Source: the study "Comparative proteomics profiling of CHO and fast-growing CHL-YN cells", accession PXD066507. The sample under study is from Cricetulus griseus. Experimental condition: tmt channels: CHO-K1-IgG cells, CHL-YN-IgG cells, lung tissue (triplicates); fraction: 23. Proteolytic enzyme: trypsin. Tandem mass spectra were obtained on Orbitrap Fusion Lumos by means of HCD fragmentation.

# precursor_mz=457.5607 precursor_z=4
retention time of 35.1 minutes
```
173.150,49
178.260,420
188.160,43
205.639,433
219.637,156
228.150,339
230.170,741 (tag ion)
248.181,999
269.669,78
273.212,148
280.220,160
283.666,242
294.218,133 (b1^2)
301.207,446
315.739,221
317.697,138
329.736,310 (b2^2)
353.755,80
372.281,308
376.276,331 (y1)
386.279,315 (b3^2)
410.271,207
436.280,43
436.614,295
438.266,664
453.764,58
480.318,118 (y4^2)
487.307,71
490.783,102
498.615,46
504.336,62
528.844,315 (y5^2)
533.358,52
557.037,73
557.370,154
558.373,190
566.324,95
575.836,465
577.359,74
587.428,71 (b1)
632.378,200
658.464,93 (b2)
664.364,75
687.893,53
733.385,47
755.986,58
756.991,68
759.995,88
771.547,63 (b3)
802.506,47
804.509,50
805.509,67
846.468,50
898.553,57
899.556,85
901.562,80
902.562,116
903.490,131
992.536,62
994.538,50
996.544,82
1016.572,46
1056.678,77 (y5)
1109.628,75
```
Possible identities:
* [TMT6plex]-K[TMT6plex]ALPPEK[TMT6plex]K[TMT6plex] [fairly high, 95%]
Mods: a TMT 6/10/11-plex tag on the N-terminus, a TMT 6/10/11-plex tag on K1, a TMT 6/10/11-plex tag on K7 and a TMT 6/10/11-plex tag on K8 | Molecular formula: C74[13C]16H155N15[15N]4O19 | Monoisotopic mass: 1826.2165 Da | Precursor mass error: -1.5 ppm | Matched intensity: 23% | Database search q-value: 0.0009